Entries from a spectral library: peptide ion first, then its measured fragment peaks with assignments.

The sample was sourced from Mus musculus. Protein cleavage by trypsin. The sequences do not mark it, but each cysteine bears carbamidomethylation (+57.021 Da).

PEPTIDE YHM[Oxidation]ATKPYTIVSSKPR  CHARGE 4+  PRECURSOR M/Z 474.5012
101.071 / 2%
110.072 / 5% = immonium H
129.102 / 18%
130.086 / 4%
136.076 / 7% = immonium Y
147.113 / 7%
171.112 / 3%
173.128 / 3%
175.119 / 11% = y1
181.096 / 3%
204.133 / 3%
233.128 / 3%
234.145 / 3%
271.175 / 3%
272.172 / 4% = y2
287.667 / 2% = y5^2
288.203 / 100%
301.129 / 7% = b2
362.171 / 2% = internal PYT
376.192 / 2%
383.222 / 3% = y10^3
389.691 / 5%
432.221 / 3%
448.164 / 2% = b3
457.239 / 4%
487.296 / 3% = y4
489.275 / 2%
546.757 / 2%
573.313 / 2%
574.330 / 16% = y5
611.295 / 4%
618.320 / 3%
626.285 / 2%
645.789 / 4%
654.794 / 9%
673.398 / 5% = y6
714.303 / 5%
747.365 / 3%
834.389 / 4%
887.526 / 2% = y8
Confidence in the match: very strong, 99%

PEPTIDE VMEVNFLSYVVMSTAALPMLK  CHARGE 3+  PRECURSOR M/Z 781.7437
104.053 / 20% = immonium M
120.081 / 12% = immonium F
129.102 / 8% = y1-H2O
136.076 / 43% = immonium Y
147.113 / 8% = y1
155.118 / 22%
203.121 / 36% = a2
229.100 / 15% = internal PM
231.116 / 23% = b2
260.197 / 16% = y2
261.090 / 5% = internal ME
331.161 / 4% = internal STAA
342.184 / 14% = internal LPM
360.157 / 19% = b3
375.202 / 5% = internal NFL
391.236 / 5% = y3
444.234 / 4%
459.226 / 5% = b4
488.289 / 100% = y4
533.256 / 7%
591.795 / 8%
601.376 / 17% = y5
641.329 / 5%
672.415 / 25% = y6
720.337 / 7% = b6
734.352 / 4%
743.449 / 25% = y7
833.419 / 6% = b7
844.496 / 17% = y8
895.505 / 5%
902.443 / 13% = b8-H2O
920.459 / 5% = b8
931.528 / 33% = y9
952.438 / 9%
1062.568 / 20% = y10
1065.502 / 7% = b9-H2O
1066.489 / 5% = b9-NH3
1083.515 / 12% = b9
1161.637 / 12% = y11
1182.585 / 10% = b10
Confidence in the match: very strong, 99%